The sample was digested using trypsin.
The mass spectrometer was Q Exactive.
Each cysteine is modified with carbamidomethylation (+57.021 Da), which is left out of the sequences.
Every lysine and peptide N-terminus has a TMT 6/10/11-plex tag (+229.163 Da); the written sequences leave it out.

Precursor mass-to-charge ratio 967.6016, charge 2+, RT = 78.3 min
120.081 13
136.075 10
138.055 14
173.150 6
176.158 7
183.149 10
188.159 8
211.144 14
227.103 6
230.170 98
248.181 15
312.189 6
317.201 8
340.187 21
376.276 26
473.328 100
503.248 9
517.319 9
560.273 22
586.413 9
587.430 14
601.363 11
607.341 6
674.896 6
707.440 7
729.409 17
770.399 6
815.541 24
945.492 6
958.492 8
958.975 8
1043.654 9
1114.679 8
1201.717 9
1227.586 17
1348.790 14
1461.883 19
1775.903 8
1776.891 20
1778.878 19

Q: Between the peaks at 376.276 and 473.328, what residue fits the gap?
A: The spacing comes out at 97.052. That corresponds to proline (P), residue mass 97.053.

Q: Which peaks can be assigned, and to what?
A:
473.328  y2
230.170  tag ion
376.276  y1
815.541  b3
1461.883  b9
211.144  LP internal
587.430  b1
1348.790  b8
120.081  F immonium
601.363  b7++
183.149  LP-CO internal
1043.654  b5
586.413  y3
1201.717  b7
1114.679  b6
674.896  b8++

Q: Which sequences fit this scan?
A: KLDVEASFLPK
How sure: 99%
Other candidates: nothing close